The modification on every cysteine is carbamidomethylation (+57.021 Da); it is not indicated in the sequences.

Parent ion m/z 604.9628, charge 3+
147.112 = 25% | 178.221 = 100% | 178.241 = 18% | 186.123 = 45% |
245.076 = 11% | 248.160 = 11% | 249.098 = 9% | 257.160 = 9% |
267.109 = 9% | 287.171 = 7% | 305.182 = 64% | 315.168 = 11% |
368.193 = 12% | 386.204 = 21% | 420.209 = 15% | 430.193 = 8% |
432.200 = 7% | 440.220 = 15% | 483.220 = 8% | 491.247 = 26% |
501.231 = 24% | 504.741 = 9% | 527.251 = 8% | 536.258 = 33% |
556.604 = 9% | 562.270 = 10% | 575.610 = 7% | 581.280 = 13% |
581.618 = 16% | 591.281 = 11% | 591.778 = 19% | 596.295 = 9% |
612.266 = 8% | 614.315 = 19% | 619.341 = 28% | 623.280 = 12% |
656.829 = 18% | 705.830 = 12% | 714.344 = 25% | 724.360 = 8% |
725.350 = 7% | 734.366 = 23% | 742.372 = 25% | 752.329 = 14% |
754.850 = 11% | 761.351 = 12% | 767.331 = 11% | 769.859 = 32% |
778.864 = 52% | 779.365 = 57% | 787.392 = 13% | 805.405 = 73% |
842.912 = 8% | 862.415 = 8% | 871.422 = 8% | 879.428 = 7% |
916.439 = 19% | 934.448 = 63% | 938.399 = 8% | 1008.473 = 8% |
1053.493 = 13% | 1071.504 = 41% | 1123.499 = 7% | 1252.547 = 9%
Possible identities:
1. AGKEDIQHEADKAN(+0.98)GTK (very strong)
Mods: deamidation on N14
Calculated monoisotopic mass: 1811.8650 Da
Share of listed intensity explained: 80%
Cleavages seen: 16 of 16
Matched peaks: [(147.112, "y1"), (186.123, "int GK"), (245.076, "int ED"), (248.160, "y2"), (249.098, "int HE-H2O"), (257.160, "b3"), (267.109, "int HE"), (287.171, "y3-H2O"), (305.182, "y3"), (315.168, "int GKE"), (368.193, "b4-H2O"), (386.204, "b4"), (420.209, "y4"), (430.193, "int GKED"), (440.220, "b8^2"), (483.220, "b5-H2O"), (491.247, "y5"), (501.231, "b5"), (504.741, "b9^2"), (527.251, "y10-H2O^2"), (536.258, "y10^2"), (581.280, "y16^3"), (581.618, "y16^3 13C"), (591.281, "y11-H2O^2"), (591.778, "y11-NH3^2"), (614.315, "b6"), (619.341, "y6"), (656.829, "y12^2"), (705.830, "y13-NH3^2"), (714.344, "y13^2"), (724.360, "b7-H2O"), (725.350, "b7-NH3"), (734.366, "y7"), (742.372, "b7"), (754.850, "b14^2"), (769.859, "y14-H2O^2"), (778.864, "y14^2"), (779.365, "y14^2 13C"), (787.392, "y8-H2O"), (805.405, "y8"), (842.912, "y15^2"), (871.422, "y16^2"), (879.428, "b8"), (916.439, "y9-H2O"), (934.448, "y9"), (1008.473, "b9"), (1053.493, "y10-H2O"), (1071.504, "y10")]

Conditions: Sampled organism(s): Arabidopsis thaliana. Experimental condition: strain: Col-0; method: IP-MS, 140 min gradient, Orbitrap. Protein cleavage by trypsin. The fragmentation method was HCD.